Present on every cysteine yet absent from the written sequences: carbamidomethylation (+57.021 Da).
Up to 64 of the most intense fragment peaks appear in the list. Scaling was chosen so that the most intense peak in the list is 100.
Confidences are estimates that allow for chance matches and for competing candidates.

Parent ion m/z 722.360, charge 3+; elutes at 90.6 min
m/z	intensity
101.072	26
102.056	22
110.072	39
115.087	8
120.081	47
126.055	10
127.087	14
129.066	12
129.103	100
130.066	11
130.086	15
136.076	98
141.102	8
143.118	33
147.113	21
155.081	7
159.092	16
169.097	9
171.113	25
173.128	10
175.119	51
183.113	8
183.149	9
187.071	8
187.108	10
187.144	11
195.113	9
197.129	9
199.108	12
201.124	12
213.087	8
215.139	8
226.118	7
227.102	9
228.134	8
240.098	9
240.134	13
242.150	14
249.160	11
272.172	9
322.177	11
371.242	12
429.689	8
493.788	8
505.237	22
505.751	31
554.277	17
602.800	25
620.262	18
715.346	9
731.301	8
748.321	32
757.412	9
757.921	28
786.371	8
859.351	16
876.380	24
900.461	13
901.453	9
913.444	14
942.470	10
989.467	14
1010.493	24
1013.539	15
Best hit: KTLWNQELYIQQDNSER
Posterior probability: 0.99
Mods: none; Molecular formula: C94H145N27O32; Organism: Homo sapiens; Precursor neutral mass: 2164.058 Da
Assigned peaks: Imm-Q at 101.07; Imm-E at 102.06; Imm-Y at 136.08; Imm-W at 159.09; y1 at 175.12; b5++ at 322.18; y7-H2O++ at 429.69; y4 at 505.24; y5 at 620.26; y6-NH3 at 731.30; y6 at 748.32; y7-NH3 at 859.35; y7 at 876.38; b7 at 900.46; y8 at 989.47; b8 at 1013.54

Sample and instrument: Source organism: Homo sapiens. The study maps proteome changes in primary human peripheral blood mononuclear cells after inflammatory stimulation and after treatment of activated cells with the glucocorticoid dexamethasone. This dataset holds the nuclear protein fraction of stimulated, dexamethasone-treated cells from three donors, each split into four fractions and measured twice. Digested with trypsin. Fragmentation method: HCD.